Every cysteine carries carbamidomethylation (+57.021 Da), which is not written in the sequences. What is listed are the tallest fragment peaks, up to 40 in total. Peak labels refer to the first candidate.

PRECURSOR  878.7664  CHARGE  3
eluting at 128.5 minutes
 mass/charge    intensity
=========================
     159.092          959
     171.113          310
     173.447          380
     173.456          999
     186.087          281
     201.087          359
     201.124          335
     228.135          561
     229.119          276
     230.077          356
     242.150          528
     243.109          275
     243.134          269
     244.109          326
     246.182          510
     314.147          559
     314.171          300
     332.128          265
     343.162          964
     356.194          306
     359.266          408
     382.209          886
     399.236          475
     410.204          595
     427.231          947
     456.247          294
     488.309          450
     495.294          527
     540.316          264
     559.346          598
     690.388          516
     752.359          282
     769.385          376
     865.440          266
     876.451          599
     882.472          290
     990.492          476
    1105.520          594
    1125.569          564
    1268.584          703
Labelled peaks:
y2 246.182
y3 359.266
y4 488.309
y5 559.346
y6 690.388
y8 876.451
y9 990.492
y10 1105.520
y11 1268.584
b4 314.147
b5 427.231
b6 540.316
b8 769.385
b9 882.472
b11 1125.569
b5-NH3 410.204
b8-NH3 752.359
b9-NH3 865.440
a5 399.236
internal-GL 171.113
internal-AN 186.087
internal-AE 201.087
internal-DI-CO 201.124
internal-NI 228.135
internal-DI 229.119
internal-ND 230.077
internal-LQ 242.150
internal-GAN 243.109
internal-EL 243.134
internal-WG 244.109
internal-AEL 314.171
internal-EMA 332.128
internal-IND 343.162
internal-GANI 356.194
internal-IIND 456.247
Imm-W 159.092
Possible sequences: {"AGANIINDIWGLQYDNGEMAELVK": "99%"}
PTMs: none
Elemental formula: C116H180N30O38S
Share of listed intensity explained: 85%
Bond coverage: 15 of 23
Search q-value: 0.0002
Precursor neutral mass: 2633.277 Da
Residues whose order the peaks leave open: A1-N4, N7-D8, W10-G11, L12-Q13, G17-E18, V23-K24

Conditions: Origin (species): Fusobacterium nucleatum subsp. nucleatum ATCC 23726. Peptides were generated by digestion with trypsin. Recorded with HCD fragmentation (instrument: Orbitrap Fusion).